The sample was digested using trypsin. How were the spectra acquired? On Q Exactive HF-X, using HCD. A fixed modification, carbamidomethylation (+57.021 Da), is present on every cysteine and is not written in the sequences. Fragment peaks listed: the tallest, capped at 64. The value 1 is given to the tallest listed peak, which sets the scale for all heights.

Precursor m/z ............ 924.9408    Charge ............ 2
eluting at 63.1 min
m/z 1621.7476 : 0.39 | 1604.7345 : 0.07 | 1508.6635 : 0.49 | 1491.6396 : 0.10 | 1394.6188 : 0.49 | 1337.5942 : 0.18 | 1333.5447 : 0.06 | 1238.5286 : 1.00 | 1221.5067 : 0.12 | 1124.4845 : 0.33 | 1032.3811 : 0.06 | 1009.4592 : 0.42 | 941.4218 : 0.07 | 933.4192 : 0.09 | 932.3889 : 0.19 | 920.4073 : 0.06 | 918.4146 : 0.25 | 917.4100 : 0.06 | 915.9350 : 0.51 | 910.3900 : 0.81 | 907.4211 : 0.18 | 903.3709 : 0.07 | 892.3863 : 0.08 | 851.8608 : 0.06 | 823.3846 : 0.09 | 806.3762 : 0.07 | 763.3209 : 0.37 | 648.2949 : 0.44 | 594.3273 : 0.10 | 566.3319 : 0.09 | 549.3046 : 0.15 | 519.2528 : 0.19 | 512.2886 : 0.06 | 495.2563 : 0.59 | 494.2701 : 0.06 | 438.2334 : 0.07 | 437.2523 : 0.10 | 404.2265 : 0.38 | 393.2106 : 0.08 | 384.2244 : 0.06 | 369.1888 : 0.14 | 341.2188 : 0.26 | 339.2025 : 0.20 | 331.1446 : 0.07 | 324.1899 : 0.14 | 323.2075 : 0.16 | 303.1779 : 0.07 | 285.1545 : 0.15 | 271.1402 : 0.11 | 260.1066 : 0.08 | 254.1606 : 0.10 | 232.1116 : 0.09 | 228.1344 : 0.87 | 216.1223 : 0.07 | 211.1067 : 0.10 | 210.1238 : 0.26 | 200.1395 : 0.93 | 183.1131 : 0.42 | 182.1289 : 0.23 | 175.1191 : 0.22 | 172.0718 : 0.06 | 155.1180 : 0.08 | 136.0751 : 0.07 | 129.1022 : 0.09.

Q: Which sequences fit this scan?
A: QVLNGVNDVFDEDTQR, 99%

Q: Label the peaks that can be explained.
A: 172.0718 is internal-NG, 175.1191 is y1, 200.1395 is a2, 210.1238 is b2-H2O, 211.1067 is b2-NH3, 228.1344 is b2, 271.1402 is internal-NGV, 285.1545 is internal-LNG, 303.1779 is y2, 323.2075 is b3-H2O, 324.1899 is b3-NH3, 341.2188 is b3, 384.2244 is internal-VLNG, 404.2265 is y3, 437.2523 is b4-H2O, 438.2334 is b4-NH3, 494.2701 is b5-H2O, 495.2563 is b5-NH3, 512.2886 is b5, 519.2528 is y4, 594.3273 is b6-NH3, 648.2949 is y5, 763.3209 is y6, 892.3863 is y7-H2O, 910.3900 is y7, 915.9350 is precursor-H2O²⁺, 1009.4592 is y8, 1124.4845 is y9, 1221.5067 is y10-NH3, 1238.5286 is y10, 1337.5942 is y11, 1394.6188 is y12, 1491.6396 is y13-NH3, 1508.6635 is y13, 1621.7476 is y14

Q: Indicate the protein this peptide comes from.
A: Uncharacterized protein (Esi_0176_0063, D8LGT3), residues 152 to 167.

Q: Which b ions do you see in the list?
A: b2, b3 and b5.

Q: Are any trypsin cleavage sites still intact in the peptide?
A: No site was missed.